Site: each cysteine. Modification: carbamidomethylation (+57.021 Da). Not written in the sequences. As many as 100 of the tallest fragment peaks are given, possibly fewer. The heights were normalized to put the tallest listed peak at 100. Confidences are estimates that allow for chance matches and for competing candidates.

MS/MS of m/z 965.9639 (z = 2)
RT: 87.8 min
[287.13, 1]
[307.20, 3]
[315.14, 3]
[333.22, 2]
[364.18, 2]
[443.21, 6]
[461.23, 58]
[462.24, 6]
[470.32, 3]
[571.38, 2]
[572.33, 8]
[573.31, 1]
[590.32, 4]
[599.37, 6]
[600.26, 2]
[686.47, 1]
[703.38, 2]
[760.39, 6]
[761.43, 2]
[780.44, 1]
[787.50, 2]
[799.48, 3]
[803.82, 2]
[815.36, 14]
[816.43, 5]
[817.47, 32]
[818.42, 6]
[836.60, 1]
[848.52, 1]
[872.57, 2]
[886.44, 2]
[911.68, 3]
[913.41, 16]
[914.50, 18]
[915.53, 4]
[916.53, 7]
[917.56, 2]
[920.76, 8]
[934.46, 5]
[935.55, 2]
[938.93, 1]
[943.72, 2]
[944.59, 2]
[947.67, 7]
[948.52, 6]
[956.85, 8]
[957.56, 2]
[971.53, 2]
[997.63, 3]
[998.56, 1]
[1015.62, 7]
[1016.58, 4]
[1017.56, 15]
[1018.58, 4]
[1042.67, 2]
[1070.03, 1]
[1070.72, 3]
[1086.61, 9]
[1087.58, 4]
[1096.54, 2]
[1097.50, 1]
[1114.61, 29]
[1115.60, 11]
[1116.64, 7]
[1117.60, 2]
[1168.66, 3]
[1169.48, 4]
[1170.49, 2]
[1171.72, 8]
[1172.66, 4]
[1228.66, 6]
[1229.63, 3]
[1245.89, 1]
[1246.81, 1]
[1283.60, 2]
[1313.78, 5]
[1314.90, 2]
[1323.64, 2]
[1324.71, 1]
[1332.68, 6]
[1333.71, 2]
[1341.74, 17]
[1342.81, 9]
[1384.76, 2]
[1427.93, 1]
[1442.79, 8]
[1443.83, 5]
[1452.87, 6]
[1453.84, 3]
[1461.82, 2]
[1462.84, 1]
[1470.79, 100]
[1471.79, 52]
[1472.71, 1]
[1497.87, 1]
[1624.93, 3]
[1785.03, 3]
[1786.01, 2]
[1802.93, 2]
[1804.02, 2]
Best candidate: (fo)-VRGEESEVTVGGLEPGCK
Certainty: probable, 85%
Modified residues: formylation on the N-terminus; Formula: C79H131N23O31S; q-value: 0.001; From protein: Tenascin-X (TNXB, P22105); Location: 2998-3015; Stretches of unproven order: V1-E4, S6-E7
Annotated peaks: y2 = 307.20, y3 = 364.18, y4 = 461.23, y5 = 590.32, y6 = 703.38, y7 = 760.39, y8 = 817.47, y9 = 916.53, y10 = 1017.56, y13 = 1332.68, b4 = 470.32, b5 = 599.37, b7 = 815.36, b8 = 914.50, b9 = 1015.62, b10 = 1114.61, b11 = 1171.72, b13 = 1341.74, b14 = 1470.79, b16 = 1624.93, b17 = 1785.03, y4-H2O = 443.21, y5-H2O = 572.33, y8-H2O = 799.48, b9-H2O = 997.63, b10-H2O = 1096.54, b14-H2O = 1452.87, a7 = 787.50, a8 = 886.44, a10 = 1086.61, a13 = 1313.78, a14 = 1442.79, parent-H2O++ = 956.85, y4 M+1 = 462.24, b5 M+1 = 600.26, y7 M+1 = 761.43, b7 M+1 = 816.43, y8 M+1 = 818.42, b8 M+1 = 915.53, y9 M+1 = 917.56, b9 M+1 = 1016.58, y10 M+1 = 1018.58, b10 M+1 = 1115.60, b11 M+1 = 1172.66, y13 M+1 = 1333.71, b13 M+1 = 1342.81, b14 M+1 = 1471.79

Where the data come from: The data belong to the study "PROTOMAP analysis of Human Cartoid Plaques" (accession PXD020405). Origin (species): Homo sapiens. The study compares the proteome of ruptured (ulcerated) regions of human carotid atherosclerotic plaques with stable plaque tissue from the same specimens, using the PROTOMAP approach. Conditions of this sample: material: carotid atherosclerotic plaque tissue; clinical group: carotid atherosclerosis; method: SDS-PAGE in-gel tryptic digest, label-free LC-MS/MS; fraction: gel band 1. Proteolytic enzyme: trypsin. Ions fragmented via CID. Fragment m/z values are accurate only to about 0.5.